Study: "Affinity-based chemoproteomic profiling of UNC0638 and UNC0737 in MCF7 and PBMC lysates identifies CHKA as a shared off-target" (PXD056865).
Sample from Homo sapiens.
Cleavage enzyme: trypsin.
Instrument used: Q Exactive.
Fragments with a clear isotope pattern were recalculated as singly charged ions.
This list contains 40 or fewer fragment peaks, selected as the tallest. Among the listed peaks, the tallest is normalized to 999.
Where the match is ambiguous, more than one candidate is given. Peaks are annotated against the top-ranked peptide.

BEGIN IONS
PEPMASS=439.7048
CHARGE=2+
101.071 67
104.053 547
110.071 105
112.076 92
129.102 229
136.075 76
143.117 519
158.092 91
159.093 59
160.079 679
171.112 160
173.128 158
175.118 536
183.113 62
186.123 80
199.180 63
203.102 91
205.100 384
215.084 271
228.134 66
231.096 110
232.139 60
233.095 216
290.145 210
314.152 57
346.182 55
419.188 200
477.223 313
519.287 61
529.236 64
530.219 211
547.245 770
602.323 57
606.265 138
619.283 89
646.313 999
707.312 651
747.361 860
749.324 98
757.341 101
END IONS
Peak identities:
175.118 → y1 +R
290.145 → y2 +D
419.188 → y3 +E
547.245 → y4 +Q
646.313 → y5 +V
747.361 → y6 +T
233.095 → b2 +MT
158.092 → y1-NH3
529.236 → y4-H2O
530.219 → y4-NH3
215.084 → b2-H2O
314.152 → b3-H2O
205.100 → a2
228.134 → int(VQ)
101.071 → immonium Q
104.053 → immonium M
Potential peptides:
1. MTVQEDR (prob. 99%)
Mods: none; Formula: C34H59N11O14S; Precursor error: -1.5 ppm; Explained intensity: 57%; Cleavages seen: 6 of 6; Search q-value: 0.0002; From protein: Granzyme B (GZMB, P10144); Taxon: Homo sapiens; Measured neutral mass: 877.395 Da